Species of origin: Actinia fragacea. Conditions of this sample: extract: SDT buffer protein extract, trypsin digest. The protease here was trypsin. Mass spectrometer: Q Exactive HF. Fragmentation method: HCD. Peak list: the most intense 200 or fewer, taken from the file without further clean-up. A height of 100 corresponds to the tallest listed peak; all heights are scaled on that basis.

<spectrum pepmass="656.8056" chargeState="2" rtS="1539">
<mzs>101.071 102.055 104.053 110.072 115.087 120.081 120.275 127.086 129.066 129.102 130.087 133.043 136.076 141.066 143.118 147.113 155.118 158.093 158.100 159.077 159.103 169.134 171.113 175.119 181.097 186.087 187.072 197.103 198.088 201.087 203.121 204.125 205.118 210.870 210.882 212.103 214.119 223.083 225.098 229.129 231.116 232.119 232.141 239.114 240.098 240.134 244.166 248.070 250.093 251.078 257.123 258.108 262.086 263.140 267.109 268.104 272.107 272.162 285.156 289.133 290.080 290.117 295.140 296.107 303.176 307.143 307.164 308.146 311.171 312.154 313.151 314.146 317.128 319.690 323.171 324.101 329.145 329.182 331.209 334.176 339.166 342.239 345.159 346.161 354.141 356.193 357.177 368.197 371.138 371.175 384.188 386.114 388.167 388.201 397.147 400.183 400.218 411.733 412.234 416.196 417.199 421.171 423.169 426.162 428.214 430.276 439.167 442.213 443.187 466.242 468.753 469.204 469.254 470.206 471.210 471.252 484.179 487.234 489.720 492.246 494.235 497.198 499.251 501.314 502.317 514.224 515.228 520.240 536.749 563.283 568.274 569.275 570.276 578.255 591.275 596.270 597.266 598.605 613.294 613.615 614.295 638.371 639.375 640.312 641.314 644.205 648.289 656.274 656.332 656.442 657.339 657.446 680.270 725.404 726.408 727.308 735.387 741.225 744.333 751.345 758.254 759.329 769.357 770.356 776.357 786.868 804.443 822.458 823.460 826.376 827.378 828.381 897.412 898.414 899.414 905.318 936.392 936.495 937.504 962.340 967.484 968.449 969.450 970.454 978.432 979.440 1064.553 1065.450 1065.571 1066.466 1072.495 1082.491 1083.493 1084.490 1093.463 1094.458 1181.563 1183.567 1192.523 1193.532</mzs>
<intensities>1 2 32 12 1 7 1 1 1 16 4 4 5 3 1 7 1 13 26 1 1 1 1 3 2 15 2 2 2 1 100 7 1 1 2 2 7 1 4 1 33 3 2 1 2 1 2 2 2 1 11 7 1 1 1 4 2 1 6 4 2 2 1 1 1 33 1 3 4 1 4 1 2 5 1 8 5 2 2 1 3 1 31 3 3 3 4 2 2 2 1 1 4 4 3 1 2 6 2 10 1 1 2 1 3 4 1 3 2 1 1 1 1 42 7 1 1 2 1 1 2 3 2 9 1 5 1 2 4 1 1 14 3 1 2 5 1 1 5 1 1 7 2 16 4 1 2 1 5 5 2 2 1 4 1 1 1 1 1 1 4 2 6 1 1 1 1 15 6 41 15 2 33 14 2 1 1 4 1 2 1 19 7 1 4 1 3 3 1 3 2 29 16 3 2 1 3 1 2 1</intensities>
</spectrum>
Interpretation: MVNAAGEAVYC[Carbamidomethyl]K
Confidence: 0.99
Mods: carbamidomethylation on C11; Formula: C55H89N15O18S2; Calculated mass: 1311.5951 Da; Intensity explained: 68%; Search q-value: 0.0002; Neutral mass: 1311.597 Da; Stretches of unproven order: none
Peak assignments: 101.071 [int. AG-CO] | 102.055 [imm(E)] | 104.053 [imm(M)] | 129.066 [int. AG] | 129.102 [y1-H2O] | 130.087 [y1-NH3] | 133.043 [imm(C(cam))] | 136.076 [imm(Y)] | 143.118 [int. AV-CO] | 147.113 [y1] | 158.093 [int. NA-CO] | 159.077 [int. GE-CO] | 171.113 [int. AV] | 186.087 [int. NA] | 187.072 [int. GE] | 201.087 [int. EA] | 203.121 [a2] | 204.125 [a2 iso1] | 214.119 [int. VN] | 231.116 [b2] | 232.119 [b2 iso1] | 240.098 [int. AGE-H2O] | 257.123 [int. NAA] | 258.108 [int. AGE] | 263.140 [int. VY] | 285.156 [int. VNA] | 289.133 [y2-H2O] | 290.117 [y2-NH3] | 296.107 [int. YC[Carbamidomethyl]-CO] | 307.143 [y2] | 308.146 [y2 iso1] | 314.146 [int. NAAG] | 324.101 [int. YC[Carbamidomethyl]] | 329.145 [int. AAGE] | 334.176 [int. AVY] | 345.159 [b3] | 346.161 [b3 iso1] | 356.193 [int. VNAA] | 357.177 [int. GEAV] | 388.201 [a4] | 416.196 [b4] | 417.199 [b4 iso1] | 423.169 [int. VYC[Carbamidomethyl]] | 470.206 [y3] | 471.210 [y3 iso1] | 487.234 [b5] | 569.275 [y4] | 570.276 [y4 iso1] | 640.312 [y5] | 641.314 [y5 iso1] | 648.289 [precursor-NH3^2] | 727.308 [b8-NH3] | 744.333 [b8] | 751.345 [y6-H2O] | 769.357 [y6] | 770.356 [y6 iso1] | 826.376 [y7] | 827.378 [y7 iso1] | 828.381 [y7 iso2] | 897.412 [y8] | 898.414 [y8 iso1] | 899.414 [y8 iso2] | 968.449 [y9] | 969.450 [y9 iso1] | 970.454 [y9 iso2] | 1082.491 [y10] | 1083.493 [y10 iso1] | 1084.490 [y10 iso2] | 1181.563 [y11]